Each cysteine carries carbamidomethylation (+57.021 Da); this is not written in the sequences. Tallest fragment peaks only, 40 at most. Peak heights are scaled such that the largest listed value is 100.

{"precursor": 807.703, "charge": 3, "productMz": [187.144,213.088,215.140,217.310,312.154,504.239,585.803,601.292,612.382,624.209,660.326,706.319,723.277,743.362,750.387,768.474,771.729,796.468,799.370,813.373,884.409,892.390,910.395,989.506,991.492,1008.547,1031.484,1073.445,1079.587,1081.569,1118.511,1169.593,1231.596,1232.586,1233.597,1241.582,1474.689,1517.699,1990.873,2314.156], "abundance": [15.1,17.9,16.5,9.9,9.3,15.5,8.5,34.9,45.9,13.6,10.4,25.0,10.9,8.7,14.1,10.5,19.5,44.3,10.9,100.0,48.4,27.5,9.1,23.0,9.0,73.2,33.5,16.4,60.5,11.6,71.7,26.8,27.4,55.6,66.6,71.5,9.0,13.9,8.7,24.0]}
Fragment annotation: 187.144 (a2) | 215.140 (b2) | 312.154 (b3-H2O) | 601.292 (y5) | 813.373 (y7) | 884.409 (y8) | 1031.484 (y9) | 1073.445 (b11-H2O) | 1118.511 (y10) | 1231.596 (y11) | 1990.873 (y19)
Sequence: LTDTGNGCQGSVLSFAPDHTSEK, highly likely, 90%
Elemental formula: C100H157N29O39S | Monoisotopic mass: 2420.0914 Da | Matched intensity: 34% | Backbone bonds with an ion: 8 of 22 | Protein: exo-alpha-sialidase (neu3.2, Q4V9A4)

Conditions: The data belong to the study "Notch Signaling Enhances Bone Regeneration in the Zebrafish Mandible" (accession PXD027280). Species sampled: Danio rerio. Sample conditions: material: regenerating mandible tissue. Proteins were digested with trypsin. Mass spectrometer used: Q Exactive HF. Peaks come from MaxQuant's processed lists, in which most multiply charged fragments are given as 1+.